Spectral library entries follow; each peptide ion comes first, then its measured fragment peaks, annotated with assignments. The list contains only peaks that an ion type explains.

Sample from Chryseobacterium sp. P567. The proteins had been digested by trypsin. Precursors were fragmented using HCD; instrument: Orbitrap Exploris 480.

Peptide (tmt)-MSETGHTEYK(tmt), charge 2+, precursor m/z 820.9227
(110.07, 9) (imm. H)
(230.17, 100) (whole tag)
(333.22, 13) (a1)
(361.21, 32) (b1)
(376.28, 28) (y1)
(448.24, 18) (b2)
(539.34, 60) (y2)
(549.29, 14) (a3)
(577.28, 30) (b3)
(640.82, 13) (y9^2)
(668.38, 23) (y3)
(678.33, 31) (b4)
(735.35, 29) (b5)
(769.43, 47) (y4)
(811.91, 61) (parent-18^2)
(844.42, 22) (a6)
(872.41, 34) (b6)
(906.49, 21) (y5)
(963.51, 19) (y6)
(973.46, 17) (b7)
(1064.55, 24) (y7)
(1102.51, 36) (b8)
(1193.61, 11) (y8)
(1237.58, 11) (a9)
(1262.62, 11) (y9-18)
(1265.57, 16) (b9)
(1280.63, 24) (y9)
Reliability: 0.99